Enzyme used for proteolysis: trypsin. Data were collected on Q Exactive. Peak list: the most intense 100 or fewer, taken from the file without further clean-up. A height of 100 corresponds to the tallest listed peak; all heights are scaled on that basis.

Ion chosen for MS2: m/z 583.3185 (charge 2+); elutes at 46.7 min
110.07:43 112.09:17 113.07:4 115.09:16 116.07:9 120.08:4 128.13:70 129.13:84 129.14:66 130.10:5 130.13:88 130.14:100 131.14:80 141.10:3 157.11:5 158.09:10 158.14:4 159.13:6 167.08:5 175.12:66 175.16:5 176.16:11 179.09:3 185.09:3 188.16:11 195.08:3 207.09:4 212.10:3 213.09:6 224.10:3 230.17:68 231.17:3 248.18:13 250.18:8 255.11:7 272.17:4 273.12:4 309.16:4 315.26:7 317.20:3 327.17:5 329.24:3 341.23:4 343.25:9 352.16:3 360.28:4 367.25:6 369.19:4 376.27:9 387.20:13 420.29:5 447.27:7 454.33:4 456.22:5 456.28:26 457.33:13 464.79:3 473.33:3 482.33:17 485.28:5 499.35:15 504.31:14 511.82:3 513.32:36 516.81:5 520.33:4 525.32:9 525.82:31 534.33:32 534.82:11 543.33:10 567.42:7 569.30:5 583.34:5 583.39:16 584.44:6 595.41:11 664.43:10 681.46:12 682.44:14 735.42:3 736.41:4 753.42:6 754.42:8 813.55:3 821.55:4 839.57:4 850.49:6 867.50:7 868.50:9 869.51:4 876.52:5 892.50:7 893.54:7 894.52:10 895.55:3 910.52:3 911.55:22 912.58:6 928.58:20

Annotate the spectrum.
130.14 → reporter ion
130.13 → reporter ion
129.13 → reporter ion
131.14 → reporter ion
128.13 → reporter ion
230.17 → intact tag
129.14 → reporter ion
175.12 → y_1
534.33 → p-H3PO4++
482.33 → b_2-NH3
112.09 → immonium R-NH3
499.35 → b_2
387.20 → y_3
681.46 → b_4-H3PO4
595.41 → b_3-NH3
158.09 → y_1-NH3
343.25 → b_1
893.54 → b_6-H3PO4
447.27 → b_6-H3PO4++
315.26 → a_1
569.30 → y_5-H3PO4
157.11 → y_1-H2O
456.22 → y_4-H3PO4
341.23 → b_4-H3PO4++
369.19 → y_3-H2O
273.12 → y_2-NH3
231.17 → intact tag 13C

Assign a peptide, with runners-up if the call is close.
[TMT6plex]-LRIS[Phospho]PDR
Est. probability: 0.99

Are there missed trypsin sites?
Missed cleavage count: 1; located after R2.